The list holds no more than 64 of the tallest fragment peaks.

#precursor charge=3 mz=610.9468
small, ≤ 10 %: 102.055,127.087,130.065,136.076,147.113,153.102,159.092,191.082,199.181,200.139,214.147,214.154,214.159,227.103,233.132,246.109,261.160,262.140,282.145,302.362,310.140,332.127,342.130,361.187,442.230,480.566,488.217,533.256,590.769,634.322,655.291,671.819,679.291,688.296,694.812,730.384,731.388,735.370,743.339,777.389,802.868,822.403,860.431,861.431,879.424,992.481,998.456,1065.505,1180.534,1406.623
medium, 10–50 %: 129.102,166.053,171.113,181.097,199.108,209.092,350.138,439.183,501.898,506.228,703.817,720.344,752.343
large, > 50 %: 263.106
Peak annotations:
147.113 → y1
262.140 → y2
506.228 → y4
634.322 → y5
735.370 → y6
822.403 → y7
879.424 → y8
1065.505 → y9
533.256 → y9++
1180.534 → y10
590.769 → y10++
655.291 → y11++
1406.623 → y12
703.817 → y12++
752.343 → y13++
501.898 → y13+++
802.868 → y14++
227.103 → b2
129.102 → y1-H2O
442.230 → y4-CH4SO
488.217 → y4-H2O
671.819 → y12-CH4SO++
694.812 → y12-H2O++
720.344 → y13-CH4SO++
743.339 → y13-H2O++
209.092 → b2-H2O
310.140 → b3-H2O
102.055 → a1
199.108 → a2
246.109 → int(GST)
342.130 → int(PED)
439.183 → int(PPED)
159.092 → immonium W
Possible sequences: {"EPTPPEDWGSTKPM[Oxidation]DK": "99%"}
Modifications: oxidation on M14
Chemical formula: C79H119N19O29S
Protein's organism: Legionella pneumophila
Measured neutral mass: 1829.819 Da
Stretches of unproven order: E1-P2, P13-M14

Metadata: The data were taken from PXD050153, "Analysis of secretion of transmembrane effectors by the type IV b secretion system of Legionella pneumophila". Organism(s): Legionella pneumophila. Digested with trypsin. The peptide ions were fragmented by HCD; the mass spectrometer was Q Exactive.